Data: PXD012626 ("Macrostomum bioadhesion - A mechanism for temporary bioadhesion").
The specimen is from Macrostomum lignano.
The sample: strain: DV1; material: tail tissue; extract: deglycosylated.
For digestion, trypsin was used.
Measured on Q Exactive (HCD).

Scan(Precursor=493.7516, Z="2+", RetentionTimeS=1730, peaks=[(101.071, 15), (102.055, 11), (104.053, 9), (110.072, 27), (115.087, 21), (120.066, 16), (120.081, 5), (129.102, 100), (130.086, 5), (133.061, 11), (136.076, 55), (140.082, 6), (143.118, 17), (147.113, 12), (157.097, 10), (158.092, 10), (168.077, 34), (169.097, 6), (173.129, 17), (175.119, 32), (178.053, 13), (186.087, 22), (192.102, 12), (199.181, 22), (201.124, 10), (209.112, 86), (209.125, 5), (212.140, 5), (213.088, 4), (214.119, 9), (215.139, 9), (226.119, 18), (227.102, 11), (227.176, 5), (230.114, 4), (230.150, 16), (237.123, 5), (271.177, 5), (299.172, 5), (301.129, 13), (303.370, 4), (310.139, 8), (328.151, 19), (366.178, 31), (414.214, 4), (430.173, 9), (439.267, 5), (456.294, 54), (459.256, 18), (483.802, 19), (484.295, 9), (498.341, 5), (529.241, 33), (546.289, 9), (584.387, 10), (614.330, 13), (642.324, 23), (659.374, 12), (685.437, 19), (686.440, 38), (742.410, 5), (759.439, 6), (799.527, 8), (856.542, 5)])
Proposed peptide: VEHYLPQT
Conf.: 90%
Lower-ranked matches: none
Elemental formula: C45H67N11O14; Error: +1.8 ppm; Intensity explained: 25%; Bonds covered: 4 of 7; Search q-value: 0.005; Precursor neutral mass: 985.489 Da
Peak identities: 120.066 = y1, 366.178 = b3, 529.241 = b4, 642.324 = b5, 102.055 = y1-H2O, 230.114 = y2-H2O, 328.151 = y3-NH3, 201.124 = a2, 614.330 = a5, 414.214 = internal HYL, 430.173 = internal EHY, 101.071 = imm(Q), 110.072 = imm(H), 136.076 = imm(Y)
Likely also present: GVGIISPTNK [z=2] - 147.113 = y1, 157.097 = b2, 214.119 = b3, 459.256 = y4, 546.289 = y5, 659.374 = y6